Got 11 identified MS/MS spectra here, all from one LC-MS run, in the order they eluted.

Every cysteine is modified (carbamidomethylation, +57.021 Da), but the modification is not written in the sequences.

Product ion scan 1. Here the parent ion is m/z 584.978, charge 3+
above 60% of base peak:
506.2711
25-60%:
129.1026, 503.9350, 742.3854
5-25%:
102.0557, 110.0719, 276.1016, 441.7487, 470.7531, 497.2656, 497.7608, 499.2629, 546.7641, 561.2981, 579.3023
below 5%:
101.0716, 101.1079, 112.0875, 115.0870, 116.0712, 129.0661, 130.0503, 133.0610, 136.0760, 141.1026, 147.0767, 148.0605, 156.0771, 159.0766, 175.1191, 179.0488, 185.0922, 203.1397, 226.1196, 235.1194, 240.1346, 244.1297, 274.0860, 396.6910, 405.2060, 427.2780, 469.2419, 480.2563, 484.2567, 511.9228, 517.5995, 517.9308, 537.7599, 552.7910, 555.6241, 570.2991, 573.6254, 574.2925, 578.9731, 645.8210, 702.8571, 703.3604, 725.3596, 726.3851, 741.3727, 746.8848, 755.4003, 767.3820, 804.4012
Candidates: {"KDLRNDERTRHELA": 0.90}
Monoisotopic mass: 1751.9027 Da
Observed mass: 1751.912 Da
Peak labels: 101.1079 = a_1, 102.0557 = imm. E, 110.0719 = imm. H, 112.0875 = imm. R-NH3, 203.1397 = y_2, 226.1196 = b_2-H2O, 244.1297 = b_2, 441.7487 = y_7++, 469.2419 = y_4, 497.2656 = y_8-H2O++, 497.7608 = y_8-NH3++, 499.2629 = internal DLRN, 503.9350 = y_12+++, 506.2711 = y_8++, 578.9731 = parent-H2O+++, 579.3023 = parent-NH3+++, 702.8571 = b_11-NH3++, 703.3604 = b_11-NH3++ iso1, 725.3596 = b_6-NH3, 726.3851 = y_6, 742.3854 = b_6, 746.8848 = y_12-NH3++, 755.4003 = y_12++, 767.3820 = b_12-NH3++, 804.4012 = y_13-NH3++

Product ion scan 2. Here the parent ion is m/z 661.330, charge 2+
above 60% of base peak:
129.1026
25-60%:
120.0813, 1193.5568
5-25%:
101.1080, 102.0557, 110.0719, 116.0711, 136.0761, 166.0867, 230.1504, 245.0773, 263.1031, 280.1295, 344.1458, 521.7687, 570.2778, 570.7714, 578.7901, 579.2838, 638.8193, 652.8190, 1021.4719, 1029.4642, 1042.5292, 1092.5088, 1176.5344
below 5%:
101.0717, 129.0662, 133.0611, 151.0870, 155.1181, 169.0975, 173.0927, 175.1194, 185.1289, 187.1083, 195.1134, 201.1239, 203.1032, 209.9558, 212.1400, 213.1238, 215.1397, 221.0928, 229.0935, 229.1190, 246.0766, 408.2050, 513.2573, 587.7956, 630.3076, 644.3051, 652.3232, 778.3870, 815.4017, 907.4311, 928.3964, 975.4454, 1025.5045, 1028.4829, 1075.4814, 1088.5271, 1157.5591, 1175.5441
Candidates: {"KTANERDLNNF": 0.99}
Monoisotopic mass: 1320.6422 Da
Observed mass: 1320.645 Da
Peak labels: 101.1080 = a_1, 102.0557 = imm. E, 120.0813 = imm. F, 166.0867 = y_1, 173.0927 = internal TA, 201.1239 = internal DL-CO, 212.1400 = b_2-H2O, 213.1238 = b_2-NH3, 229.0935 = internal NN, 229.1190 = internal DL, 230.1504 = b_2, 263.1031 = y_2-NH3, 280.1295 = y_2, 408.2050 = b_7++, 513.2573 = b_9-NH3++, 521.7687 = b_9++, 570.2778 = b_10-NH3++, 578.7901 = b_10++, 652.3232 = parent-H2O++, 652.8190 = parent-NH3++, 778.3870 = y_6, 815.4017 = b_7, 907.4311 = y_7, 1021.4719 = y_8, 1025.5045 = b_9-NH3, 1042.5292 = b_9, 1075.4814 = y_9-NH3, 1092.5088 = y_9, 1175.5441 = y_10-H2O, 1176.5344 = y_10-NH3, 1193.5568 = y_10

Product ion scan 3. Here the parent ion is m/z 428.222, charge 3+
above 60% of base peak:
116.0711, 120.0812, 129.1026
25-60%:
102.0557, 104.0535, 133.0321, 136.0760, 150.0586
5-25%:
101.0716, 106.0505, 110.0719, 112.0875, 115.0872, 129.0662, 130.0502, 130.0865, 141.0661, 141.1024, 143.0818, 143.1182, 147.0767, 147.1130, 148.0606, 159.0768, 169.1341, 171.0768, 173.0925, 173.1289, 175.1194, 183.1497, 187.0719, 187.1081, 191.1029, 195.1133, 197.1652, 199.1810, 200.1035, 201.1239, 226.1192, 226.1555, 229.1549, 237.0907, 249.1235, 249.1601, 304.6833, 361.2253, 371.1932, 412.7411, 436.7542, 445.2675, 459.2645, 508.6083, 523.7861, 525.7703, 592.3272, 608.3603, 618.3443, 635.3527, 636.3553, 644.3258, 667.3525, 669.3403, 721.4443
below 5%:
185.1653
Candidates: {"KKRIDEFESM": 0.90}
Monoisotopic mass: 1281.6387 Da
Observed mass: 1281.644 Da
Peak labels: 102.0557 = imm. E, 104.0535 = imm. M, 112.0875 = imm. R-NH3, 120.0812 = imm. F, 129.1026 = b_2++, 150.0586 = y_1, 237.0907 = y_2, 459.2645 = b_7++, 523.7861 = b_8++

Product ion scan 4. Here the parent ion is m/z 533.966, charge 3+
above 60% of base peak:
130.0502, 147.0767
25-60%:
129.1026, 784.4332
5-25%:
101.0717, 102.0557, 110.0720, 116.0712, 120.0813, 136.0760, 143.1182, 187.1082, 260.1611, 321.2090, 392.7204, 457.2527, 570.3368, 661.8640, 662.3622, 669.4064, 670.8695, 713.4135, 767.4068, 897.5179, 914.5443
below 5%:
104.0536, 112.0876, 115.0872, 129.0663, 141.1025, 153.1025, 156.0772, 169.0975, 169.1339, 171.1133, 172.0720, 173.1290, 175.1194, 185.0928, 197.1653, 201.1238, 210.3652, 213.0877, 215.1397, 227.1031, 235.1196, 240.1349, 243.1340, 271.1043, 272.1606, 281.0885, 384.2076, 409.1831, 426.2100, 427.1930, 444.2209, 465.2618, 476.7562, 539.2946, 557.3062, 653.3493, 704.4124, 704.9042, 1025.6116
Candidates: {"KRGDIVDIKGNGSIQ": 0.99}
Monoisotopic mass: 1598.8740 Da
Observed mass: 1598.876 Da
Peak labels: 101.0717 = imm. Q, 112.0876 = imm. R-NH3, 129.0663 = y_1-H2O, 130.0502 = y_1-NH3, 147.0767 = y_1, 172.0720 = internal GN, 173.1290 = internal SI-CO, 201.1238 = internal SI, 243.1340 = y_2-NH3, 260.1611 = y_2, 384.2076 = b_7-NH3++, 392.7204 = b_7++, 457.2527 = b_4, 570.3368 = b_5, 661.8640 = b_13-H2O++, 662.3622 = b_13-NH3++, 669.4064 = b_6, 670.8695 = b_13++, 767.4068 = b_7-NH3, 784.4332 = b_7, 897.5179 = b_8, 1025.6116 = b_9

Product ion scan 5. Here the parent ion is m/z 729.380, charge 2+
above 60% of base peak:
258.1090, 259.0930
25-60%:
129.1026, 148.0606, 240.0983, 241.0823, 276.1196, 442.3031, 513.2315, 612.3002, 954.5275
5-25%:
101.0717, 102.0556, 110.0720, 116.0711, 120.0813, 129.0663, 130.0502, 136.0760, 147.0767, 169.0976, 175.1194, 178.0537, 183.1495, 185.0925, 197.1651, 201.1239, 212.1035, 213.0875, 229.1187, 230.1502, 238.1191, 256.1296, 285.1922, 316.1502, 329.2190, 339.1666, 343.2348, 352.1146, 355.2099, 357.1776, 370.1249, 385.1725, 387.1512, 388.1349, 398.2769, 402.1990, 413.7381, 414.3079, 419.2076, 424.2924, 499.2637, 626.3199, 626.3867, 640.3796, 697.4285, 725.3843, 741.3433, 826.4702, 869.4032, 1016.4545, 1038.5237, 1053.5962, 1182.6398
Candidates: {"KTVLPSAEQVEQE": 0.99}
Monoisotopic mass: 1456.7409 Da
Observed mass: 1456.745 Da
Peak labels: 101.0717 = imm. Q, 102.0556 = imm. E, 130.0502 = y_1-H2O, 148.0606 = y_1, 185.0925 = internal PS, 201.1239 = internal TV, 229.1187 = internal VE, 230.1502 = b_2, 238.1191 = internal PSA-H2O, 256.1296 = internal PSA, 258.1090 = y_2-H2O, 259.0930 = y_2-NH3, 276.1196 = y_2, 329.2190 = b_3, 339.1666 = internal EQV-H2O, 357.1776 = internal EQV, 385.1725 = internal PSAE, 387.1512 = y_3-H2O, 388.1349 = y_3-NH3, 413.7381 = b_8++, 414.3079 = a_4, 424.2924 = b_4-H2O, 442.3031 = b_4, 513.2315 = internal PSAEQ, 612.3002 = internal PSAEQV, 626.3867 = b_6, 697.4285 = b_7, 826.4702 = b_8, 954.5275 = b_9, 1016.4545 = y_9, 1053.5962 = b_10, 1182.6398 = b_11

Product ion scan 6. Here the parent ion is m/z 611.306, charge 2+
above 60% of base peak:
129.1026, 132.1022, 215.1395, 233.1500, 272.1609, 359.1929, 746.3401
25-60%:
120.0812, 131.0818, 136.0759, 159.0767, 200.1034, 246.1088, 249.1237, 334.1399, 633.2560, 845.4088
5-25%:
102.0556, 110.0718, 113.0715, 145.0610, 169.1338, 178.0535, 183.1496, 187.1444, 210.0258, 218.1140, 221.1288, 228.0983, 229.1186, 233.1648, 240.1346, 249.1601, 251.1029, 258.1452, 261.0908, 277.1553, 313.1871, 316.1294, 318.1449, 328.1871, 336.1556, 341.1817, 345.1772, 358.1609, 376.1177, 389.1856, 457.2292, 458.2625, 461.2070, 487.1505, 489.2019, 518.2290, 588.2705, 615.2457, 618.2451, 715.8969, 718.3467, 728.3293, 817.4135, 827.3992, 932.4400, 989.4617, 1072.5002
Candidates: {"KEMEDLVSGTL": 0.99}
Monoisotopic mass: 1220.5959 Da
Observed mass: 1220.597 Da
Peak labels: 102.0556 = imm. E, 131.0818 = internal GT-CO, 132.1022 = y_1, 145.0610 = internal SG, 159.0767 = internal GT, 215.1395 = y_2-H2O, 228.0983 = internal SGT-H2O, 229.1186 = internal DL, 233.1500 = y_2, 240.1346 = b_2-H2O, 246.1088 = internal SGT, 258.1452 = b_2, 261.0908 = internal EM, 272.1609 = y_3-H2O, 328.1871 = internal DLV, 345.1772 = internal VSGT, 358.1609 = internal EDL, 359.1929 = y_4-H2O, 376.1177 = internal MED, 389.1856 = b_3, 457.2292 = internal EDLV, 458.2625 = y_5-H2O, 489.2019 = internal MEDL, 518.2290 = b_4, 615.2457 = b_5-H2O, 633.2560 = b_5, 718.3467 = a_6, 728.3293 = b_6-H2O, 746.3401 = b_6, 817.4135 = a_7, 827.3992 = b_7-H2O, 845.4088 = b_7, 932.4400 = b_8, 989.4617 = b_9, 1072.5002 = b_10-H2O

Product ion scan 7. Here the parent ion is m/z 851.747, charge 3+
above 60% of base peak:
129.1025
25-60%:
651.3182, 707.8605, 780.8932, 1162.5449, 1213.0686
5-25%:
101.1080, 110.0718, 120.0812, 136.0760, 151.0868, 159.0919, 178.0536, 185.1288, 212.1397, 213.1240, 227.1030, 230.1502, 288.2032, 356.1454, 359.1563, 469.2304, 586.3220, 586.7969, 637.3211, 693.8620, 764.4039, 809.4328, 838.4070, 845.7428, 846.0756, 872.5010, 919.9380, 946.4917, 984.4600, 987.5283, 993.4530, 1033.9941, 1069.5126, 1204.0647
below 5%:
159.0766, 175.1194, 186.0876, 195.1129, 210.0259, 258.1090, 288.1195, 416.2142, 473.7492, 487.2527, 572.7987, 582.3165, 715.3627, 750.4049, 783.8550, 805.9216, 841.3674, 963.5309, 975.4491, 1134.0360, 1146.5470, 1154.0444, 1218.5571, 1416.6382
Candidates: {"KTGEAVEYDGGRTSDDIVRWALD": 0.99}
Monoisotopic mass: 2552.2143 Da
Observed mass: 2552.219 Da
Peak labels: 101.1080 = a_1, 136.0760 = imm. Y, 159.0766 = internal TG, 159.0919 = imm. W, 185.1288 = internal AL, 212.1397 = b_2-H2O, 213.1240 = b_2-NH3, 230.1502 = b_2, 258.1090 = internal GEA, 288.1195 = internal TGE, 359.1563 = internal TGEA, 416.2142 = b_4, 487.2527 = b_5, 586.3220 = b_6, 715.3627 = b_7, 780.8932 = y_14++, 783.8550 = b_15++, 838.4070 = y_15++, 841.3674 = b_16++, 845.7428 = parent-H2O+++, 846.0756 = parent-NH3+++, 872.5010 = y_7, 919.9380 = y_16++, 975.4491 = b_9-H2O, 984.4600 = y_17++, 987.5283 = y_8, 993.4530 = b_9, 1033.9941 = y_18++, 1069.5126 = y_19++, 1134.0360 = y_20++, 1162.5449 = y_21++, 1204.0647 = y_22-H2O++, 1213.0686 = y_22++

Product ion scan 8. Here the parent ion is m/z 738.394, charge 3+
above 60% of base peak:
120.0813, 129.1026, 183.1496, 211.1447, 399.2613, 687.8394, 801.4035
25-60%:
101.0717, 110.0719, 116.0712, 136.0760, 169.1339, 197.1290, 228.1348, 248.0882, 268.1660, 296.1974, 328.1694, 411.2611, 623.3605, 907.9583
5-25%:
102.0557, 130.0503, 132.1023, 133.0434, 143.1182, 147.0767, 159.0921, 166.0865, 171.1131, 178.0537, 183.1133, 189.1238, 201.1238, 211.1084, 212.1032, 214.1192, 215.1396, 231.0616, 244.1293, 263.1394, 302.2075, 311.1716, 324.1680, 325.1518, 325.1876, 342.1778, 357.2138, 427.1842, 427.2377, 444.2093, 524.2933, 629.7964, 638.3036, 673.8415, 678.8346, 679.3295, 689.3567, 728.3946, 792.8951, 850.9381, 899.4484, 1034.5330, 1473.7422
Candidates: {"KDISKTVCDNGGVVQVNPLGL": 0.99}
Monoisotopic mass: 2212.1522 Da
Observed mass: 2212.160 Da
Peak labels: 101.0717 = imm. Q, 132.1023 = y_1, 133.0434 = imm. C(cam), 171.1131 = y_2-H2O, 189.1238 = y_2, 214.1192 = internal GGV, 244.1293 = b_2, 268.1660 = internal PLG, 302.2075 = y_3, 311.1716 = internal VNP, 325.1876 = internal NPL, 342.1778 = internal QVN, 357.2138 = b_3, 399.2613 = y_4, 629.7964 = b_12-NH3++, 638.3036 = b_12++, 678.8346 = b_13-H2O++, 679.3295 = b_13-NH3++, 687.8394 = b_13++, 792.8951 = b_15-NH3++, 801.4035 = b_15++, 850.9381 = b_16++, 899.4484 = b_17-NH3++, 907.9583 = b_17++, 1034.5330 = y_20-NH3++, 1473.7422 = b_14

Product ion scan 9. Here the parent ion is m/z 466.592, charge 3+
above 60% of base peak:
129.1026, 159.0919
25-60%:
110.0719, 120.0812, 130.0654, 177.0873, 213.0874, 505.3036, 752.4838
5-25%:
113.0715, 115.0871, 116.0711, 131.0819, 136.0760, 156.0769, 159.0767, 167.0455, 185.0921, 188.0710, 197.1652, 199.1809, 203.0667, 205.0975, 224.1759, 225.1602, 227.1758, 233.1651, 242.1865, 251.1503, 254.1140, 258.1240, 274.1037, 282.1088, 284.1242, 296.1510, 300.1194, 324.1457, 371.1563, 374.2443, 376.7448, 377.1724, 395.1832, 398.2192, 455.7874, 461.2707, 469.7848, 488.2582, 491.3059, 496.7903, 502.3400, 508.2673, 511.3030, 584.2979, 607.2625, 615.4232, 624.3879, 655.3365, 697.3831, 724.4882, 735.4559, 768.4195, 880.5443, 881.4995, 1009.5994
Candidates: {"KLLFIHWAPDSA": 0.99}
Monoisotopic mass: 1396.7503 Da
Observed mass: 1396.754 Da
Peak labels: 110.0719 = imm. H, 120.0812 = imm. F, 159.0767 = y_2-H2O, 159.0919 = imm. W, 177.0873 = y_2, 185.0921 = internal PD-CO, 199.1809 = internal LL-CO, 203.0667 = internal DS, 213.0874 = internal PD, 224.1759 = b_2-H2O, 225.1602 = b_2-NH3, 227.1758 = internal LL, 242.1865 = b_2, 251.1503 = internal IH, 258.1240 = internal WA, 274.1037 = y_3-H2O, 282.1088 = internal PDS-H2O, 284.1242 = internal APD, 296.1510 = internal HW-CO, 300.1194 = internal PDS, 324.1457 = internal HW, 371.1563 = y_4-H2O, 374.2443 = internal LLF, 376.7448 = b_6++, 395.1832 = internal HWA, 398.2192 = internal FIH, 461.2707 = b_7-NH3++, 469.7848 = b_7++, 496.7903 = b_8-NH3++, 502.3400 = b_4, 505.3036 = b_8++, 508.2673 = internal IHWA, 511.3030 = internal LFIH, 584.2979 = internal FIHW, 615.4232 = b_5, 724.4882 = a_6, 735.4559 = b_6-NH3, 752.4838 = b_6, 1009.5994 = b_8

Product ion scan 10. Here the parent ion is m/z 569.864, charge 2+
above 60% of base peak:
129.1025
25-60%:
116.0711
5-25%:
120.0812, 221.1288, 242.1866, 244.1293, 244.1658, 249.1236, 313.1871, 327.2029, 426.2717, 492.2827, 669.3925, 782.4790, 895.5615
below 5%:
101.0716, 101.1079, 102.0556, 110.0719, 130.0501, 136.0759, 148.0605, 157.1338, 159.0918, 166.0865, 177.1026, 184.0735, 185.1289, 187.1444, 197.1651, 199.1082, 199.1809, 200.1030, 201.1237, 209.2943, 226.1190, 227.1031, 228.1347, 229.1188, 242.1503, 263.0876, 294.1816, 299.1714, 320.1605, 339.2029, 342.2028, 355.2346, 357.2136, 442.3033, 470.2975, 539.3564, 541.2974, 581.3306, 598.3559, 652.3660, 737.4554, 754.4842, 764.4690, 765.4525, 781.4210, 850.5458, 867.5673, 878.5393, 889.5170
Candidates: {"KDLLQAILKP": 0.99}
Monoisotopic mass: 1137.7121 Da
Observed mass: 1137.713 Da
Peak labels: 101.0716 = imm. Q, 101.1079 = a_1, 116.0711 = y_1, 226.1190 = b_2-H2O, 227.1031 = b_2-NH3, 244.1293 = b_2, 244.1658 = y_2, 313.1871 = internal LQA, 339.2029 = b_3-H2O, 342.2028 = internal DLL, 355.2346 = internal LLQ, 357.2136 = b_3, 426.2717 = internal LLQA, 442.3033 = a_4, 470.2975 = b_4, 581.3306 = b_5-NH3, 598.3559 = b_5, 652.3660 = b_6-NH3, 669.3925 = b_6, 754.4842 = a_7, 764.4690 = b_7-H2O, 765.4525 = b_7-NH3, 782.4790 = b_7, 867.5673 = a_8, 878.5393 = b_8-NH3, 895.5615 = b_8

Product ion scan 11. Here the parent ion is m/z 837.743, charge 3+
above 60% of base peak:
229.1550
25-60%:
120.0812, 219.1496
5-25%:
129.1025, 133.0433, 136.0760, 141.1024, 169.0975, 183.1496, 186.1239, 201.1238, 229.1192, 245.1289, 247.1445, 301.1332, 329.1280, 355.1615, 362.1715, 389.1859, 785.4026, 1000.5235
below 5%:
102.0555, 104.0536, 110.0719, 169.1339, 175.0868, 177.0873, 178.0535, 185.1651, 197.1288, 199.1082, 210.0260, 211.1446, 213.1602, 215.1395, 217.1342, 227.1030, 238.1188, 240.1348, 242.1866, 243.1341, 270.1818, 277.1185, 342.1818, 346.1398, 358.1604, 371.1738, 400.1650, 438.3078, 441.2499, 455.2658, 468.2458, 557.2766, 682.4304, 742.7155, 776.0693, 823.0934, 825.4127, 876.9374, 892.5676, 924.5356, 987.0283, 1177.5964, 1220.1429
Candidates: {"KIPVPFPLPDTNACDSMAPACPL": 0.90}
Monoisotopic mass: 2510.2008 Da
Observed mass: 2510.207 Da
Peak labels: 104.0536 = imm. M, 120.0812 = imm. F, 133.0433 = imm. C(cam), 211.1446 = b_4-NH3++, 229.1550 = y_2, 240.1348 = internal APA, 242.1866 = b_2, 329.1280 = internal PAC, 342.1818 = internal PFP, 371.1738 = y_3-H2O, 389.1859 = y_3, 400.1650 = internal APAC, 438.3078 = b_4, 441.2499 = internal PVPF, 455.2658 = internal PFPL, 557.2766 = y_5, 682.4304 = b_6, 876.9374 = b_16++, 892.5676 = b_8

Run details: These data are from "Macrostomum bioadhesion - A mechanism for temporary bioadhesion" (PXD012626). This one is from Macrostomum lignano. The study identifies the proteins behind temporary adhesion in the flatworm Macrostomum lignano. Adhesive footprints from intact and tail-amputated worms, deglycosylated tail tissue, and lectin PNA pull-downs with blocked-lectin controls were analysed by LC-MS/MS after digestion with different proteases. Sample details: strain: DV1; material: tail tissue; extract: deglycosylated. Digestion enzyme: Lys-N. Spectra from Q Exactive, fragmentation method HCD.